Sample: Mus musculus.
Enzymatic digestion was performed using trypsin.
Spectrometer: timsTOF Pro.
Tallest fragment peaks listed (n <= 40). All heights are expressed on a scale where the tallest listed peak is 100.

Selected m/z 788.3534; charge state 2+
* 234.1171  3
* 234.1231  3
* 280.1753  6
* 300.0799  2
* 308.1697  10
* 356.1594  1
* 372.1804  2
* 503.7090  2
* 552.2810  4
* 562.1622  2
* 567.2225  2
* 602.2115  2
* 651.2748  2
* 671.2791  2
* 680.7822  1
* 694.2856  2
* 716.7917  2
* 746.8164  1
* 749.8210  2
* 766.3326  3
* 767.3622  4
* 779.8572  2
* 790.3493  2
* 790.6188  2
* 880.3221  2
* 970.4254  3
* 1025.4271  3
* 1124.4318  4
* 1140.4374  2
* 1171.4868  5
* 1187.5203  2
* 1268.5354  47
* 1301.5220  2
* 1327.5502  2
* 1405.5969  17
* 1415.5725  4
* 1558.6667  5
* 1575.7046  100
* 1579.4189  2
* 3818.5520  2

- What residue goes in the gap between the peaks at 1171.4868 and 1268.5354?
  A residue mass of 97.0528, that of proline (P), matches the observed gap of 97.0486.

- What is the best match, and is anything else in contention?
  - [Carbamidomethyl]-IHPSDSDTNYNQK	probable, 85%
- something unlisted	unlikely, 15%

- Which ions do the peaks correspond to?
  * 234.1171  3 unknown
* 234.1231  3 unknown
* 280.1753  6 a2+
* 300.0799  2 unknown
* 308.1697  10 b2+
* 356.1594  1 unknown
* 372.1804  2 y3-NH3+
* 503.7090  2 b9-H2O++
* 552.2810  4 y4+
* 562.1622  2 unknown
* 567.2225  2 unknown
* 602.2115  2 unknown
* 651.2748  2 b11++
* 671.2791  2 unknown
* 680.7822  1 unknown
* 694.2856  2 y12-H2O++
* 716.7917  2 unknown
* 746.8164  1 unknown
* 749.8210  2 unknown
* 766.3326  3 unknown
* 767.3622  4 y6+
* 779.8572  2 precursor-NH3++
* 790.3493  2 unknown
* 790.6188  2 unknown
* 880.3221  2 unknown
* 970.4254  3 unknown
* 1025.4271  3 unknown
* 1124.4318  4 unknown
* 1140.4374  2 unknown
* 1171.4868  5 y10+
* 1187.5203  2 unknown
* 1268.5354  47 y11+
* 1301.5220  2 b11+
* 1327.5502  2 unknown
* 1405.5969  17 y12+
* 1415.5725  4 unknown
* 1558.6667  5 unknown
* 1575.7046  100 precursor+
* 1579.4189  2 unknown
* 3818.5520  2 unknown

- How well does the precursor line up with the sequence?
  Computed m/z 788.3553, giving -2.5 ppm error.